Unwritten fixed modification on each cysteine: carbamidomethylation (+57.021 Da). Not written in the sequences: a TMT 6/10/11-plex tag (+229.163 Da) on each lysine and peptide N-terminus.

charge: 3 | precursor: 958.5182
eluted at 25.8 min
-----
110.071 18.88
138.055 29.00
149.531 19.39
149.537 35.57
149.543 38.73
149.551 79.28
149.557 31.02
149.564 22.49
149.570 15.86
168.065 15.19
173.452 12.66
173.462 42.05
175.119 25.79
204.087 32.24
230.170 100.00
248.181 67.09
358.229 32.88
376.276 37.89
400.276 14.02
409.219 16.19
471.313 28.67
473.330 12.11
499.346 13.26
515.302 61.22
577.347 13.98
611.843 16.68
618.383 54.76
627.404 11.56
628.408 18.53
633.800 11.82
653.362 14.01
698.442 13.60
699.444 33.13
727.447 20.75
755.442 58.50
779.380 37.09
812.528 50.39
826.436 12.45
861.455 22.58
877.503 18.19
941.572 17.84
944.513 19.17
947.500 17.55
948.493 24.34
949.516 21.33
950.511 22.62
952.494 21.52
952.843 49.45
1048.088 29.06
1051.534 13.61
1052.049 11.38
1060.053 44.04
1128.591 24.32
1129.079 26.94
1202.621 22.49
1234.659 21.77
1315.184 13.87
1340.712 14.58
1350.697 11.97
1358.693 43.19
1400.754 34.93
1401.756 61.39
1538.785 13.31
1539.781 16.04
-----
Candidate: QLFHPEQLITGKEDAANNYAR
How sure: very likely, 90%
Close rivals: n/a
Modifications: only the fixed ones
Error: +3.1 ppm
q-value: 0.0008
Precursor neutral mass: 2872.533 Da
Order taken from the database: P5-L8, T10-D14, A15-N18, Y19-A20
Fragment annotation:
y1 +R: 175.119
y3 +YA: 409.219
y7: 779.380
y12: 1538.785
y13²⁺ +I: 826.436
y17²⁺: 1060.053
y18²⁺ +H: 1128.591
b1 +Q: 358.229
b2 +L: 471.313
b3 +F: 618.383
b4 +H: 755.442
b8²⁺: 611.843
b14²⁺: 1048.088
y17-NH3²⁺: 1051.534
a4: 727.447
parent-NH3³⁺: 952.843
imm. H: 110.071
intact tag: 230.170
y12+i: 1539.781

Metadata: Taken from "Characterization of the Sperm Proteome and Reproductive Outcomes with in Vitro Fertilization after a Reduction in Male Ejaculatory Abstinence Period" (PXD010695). Biological source: Homo sapiens. Experimental condition: material: sperm from semen; clinical group: normal. Proteins were cut into peptides with trypsin. Precursors were fragmented using HCD; instrument: Orbitrap Fusion.